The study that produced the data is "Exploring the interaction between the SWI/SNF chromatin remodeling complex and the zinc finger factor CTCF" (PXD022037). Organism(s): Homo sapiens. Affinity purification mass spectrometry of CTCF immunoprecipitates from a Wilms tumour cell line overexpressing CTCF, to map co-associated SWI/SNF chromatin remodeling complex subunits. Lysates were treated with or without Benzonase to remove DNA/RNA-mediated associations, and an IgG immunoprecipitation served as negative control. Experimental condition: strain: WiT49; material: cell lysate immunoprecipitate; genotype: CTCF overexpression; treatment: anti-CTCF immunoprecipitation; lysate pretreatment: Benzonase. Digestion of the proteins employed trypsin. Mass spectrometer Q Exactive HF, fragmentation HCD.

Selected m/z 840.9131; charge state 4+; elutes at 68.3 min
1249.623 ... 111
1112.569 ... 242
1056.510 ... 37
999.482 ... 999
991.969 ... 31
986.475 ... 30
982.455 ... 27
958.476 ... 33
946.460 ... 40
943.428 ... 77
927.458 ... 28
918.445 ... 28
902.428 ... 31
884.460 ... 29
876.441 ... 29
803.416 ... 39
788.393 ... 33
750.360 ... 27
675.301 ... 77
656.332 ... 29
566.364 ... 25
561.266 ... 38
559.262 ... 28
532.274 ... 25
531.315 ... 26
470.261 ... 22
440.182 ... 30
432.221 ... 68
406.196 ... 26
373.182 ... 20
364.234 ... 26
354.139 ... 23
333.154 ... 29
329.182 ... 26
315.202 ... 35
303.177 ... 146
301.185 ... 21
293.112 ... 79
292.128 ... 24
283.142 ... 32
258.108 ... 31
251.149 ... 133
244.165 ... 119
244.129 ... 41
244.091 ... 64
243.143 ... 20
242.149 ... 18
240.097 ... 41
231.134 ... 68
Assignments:
| m/z | ion |
|---|---|
| 999.482 | y8 |
| 1112.569 | y9 |
| 303.177 | y2 |
| 251.149 | internal-LH |
| 1249.623 | y10 |
| 293.112 | internal-YE |
| 675.301 | y5 |
| 943.428 | b15²⁺ |
| 432.221 | y3 |
| 244.091 | internal-NE |
| 240.097 | internal-EQ-H2O |
| 561.266 | y4 |
| 1056.510 | b17²⁺ |
| 788.393 | y6 |
| 258.108 | internal-EQ |
| 902.428 | y7 |
| 440.182 | internal-FYE |
| 333.154 | internal-NAF |
| 884.460 | y14²⁺ |
| 750.360 | b18³⁺ |
| 982.455 | y8-NH3 |
| 406.196 | internal-YEI |
| 364.234 | internal-ILH |
| 243.143 | internal-NK |
Hits:
#1 ADNK[Carboxymethyl]FNKEQQNAFYEILHLPNLNEEQR | 15%
#2 ADNKFNK[Carboxymethyl]EQQNAFYEILHLPNLNEEQR | 15%
Precursor neutral mass: 3359.623 Da